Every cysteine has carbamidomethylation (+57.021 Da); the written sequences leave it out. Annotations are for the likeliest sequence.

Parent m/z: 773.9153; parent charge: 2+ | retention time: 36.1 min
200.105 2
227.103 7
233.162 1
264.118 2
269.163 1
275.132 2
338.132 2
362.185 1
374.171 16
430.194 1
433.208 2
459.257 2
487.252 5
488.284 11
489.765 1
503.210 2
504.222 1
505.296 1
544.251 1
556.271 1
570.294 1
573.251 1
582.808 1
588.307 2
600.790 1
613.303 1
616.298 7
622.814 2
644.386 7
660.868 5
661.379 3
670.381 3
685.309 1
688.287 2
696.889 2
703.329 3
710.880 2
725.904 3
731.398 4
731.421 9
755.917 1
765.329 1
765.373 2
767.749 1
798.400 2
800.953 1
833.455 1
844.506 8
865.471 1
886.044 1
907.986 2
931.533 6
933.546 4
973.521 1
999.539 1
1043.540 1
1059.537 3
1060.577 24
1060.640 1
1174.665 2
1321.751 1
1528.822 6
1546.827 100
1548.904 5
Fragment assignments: b2+ (227.103), b3+ (374.171), a4+ (459.257), b4+ (487.252), y4+ (488.284), b10-NH3++ (570.294), b5+ (616.298), y5+ (644.386), y11++ (660.868), b6-H2O+ (685.309), b6+ (703.329), y6+ (731.421), b7-H2O+ (798.400), y7+ (844.506), y8+ (931.533), y9-NH3+ (1043.540), b9+ (1059.537), y9+ (1060.577), precursor+ (1546.827)
Proposed peptides: {"PEFIESLSRPPFK": 0.99}
Chemical formula: C73H111N17O20
Calculated monoisotopic mass: 1545.8191 Da
Matched intensity: 72%
Backbone bonds with an ion: 8 of 12
Protein: Aldehyde dehydrogenase (CCNA_03695, A0A0H3CCV8)
Location: 4-16
Organism: Caulobacter vibrioides
Order not fixed by the main ion series: P1-E2, P10-K13

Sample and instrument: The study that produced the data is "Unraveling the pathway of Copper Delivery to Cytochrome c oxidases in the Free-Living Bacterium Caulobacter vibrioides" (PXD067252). Sample source (organism): Caulobacter vibrioides NA1000. Sample details: strain: NA1000; material: whole cells. The sample was digested using trypsin. The spectra were recorded on timsTOF Pro.